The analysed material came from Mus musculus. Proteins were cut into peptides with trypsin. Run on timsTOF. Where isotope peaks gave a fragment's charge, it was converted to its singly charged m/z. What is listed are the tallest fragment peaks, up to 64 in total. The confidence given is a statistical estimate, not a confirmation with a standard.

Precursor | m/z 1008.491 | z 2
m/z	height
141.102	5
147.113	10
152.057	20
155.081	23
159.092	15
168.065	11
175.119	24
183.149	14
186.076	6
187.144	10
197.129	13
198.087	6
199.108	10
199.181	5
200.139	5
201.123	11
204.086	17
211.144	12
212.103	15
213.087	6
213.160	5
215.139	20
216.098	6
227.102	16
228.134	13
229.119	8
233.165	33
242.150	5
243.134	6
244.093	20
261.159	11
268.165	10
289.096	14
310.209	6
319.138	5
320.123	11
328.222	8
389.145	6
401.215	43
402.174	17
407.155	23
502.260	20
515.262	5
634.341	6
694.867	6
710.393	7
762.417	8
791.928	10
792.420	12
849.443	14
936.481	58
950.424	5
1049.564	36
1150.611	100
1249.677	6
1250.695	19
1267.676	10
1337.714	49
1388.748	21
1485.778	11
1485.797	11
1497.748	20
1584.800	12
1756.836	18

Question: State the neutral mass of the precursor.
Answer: 2014.967 Da, the result of (m/z minus 1.00728) times 2.

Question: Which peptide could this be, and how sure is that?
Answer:
1. LFGDSC(cam)SVTLSSFLTPER (confidence 99%)

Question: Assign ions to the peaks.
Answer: 175.119: y(1), 233.165: a(2), 261.159: b(2), 320.123: int FGD, 401.215: y(3), 407.155: int FGDS, 502.260: y(4), 762.417: y(6), 849.443: y(7), 936.481: y(8), 1049.564: y(9), 1150.611: y(10), 1249.677: y(11)

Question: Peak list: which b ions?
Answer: b2.

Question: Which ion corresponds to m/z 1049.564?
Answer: That peak, m/z 1049.564, is y(9): the last 9 residues (LSSFLTPER), charge 1+.

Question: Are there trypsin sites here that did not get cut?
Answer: Zero.

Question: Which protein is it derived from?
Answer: Alpha-mannosidase 2C1 (Man2c1, Q91W89), residues 35 to 52.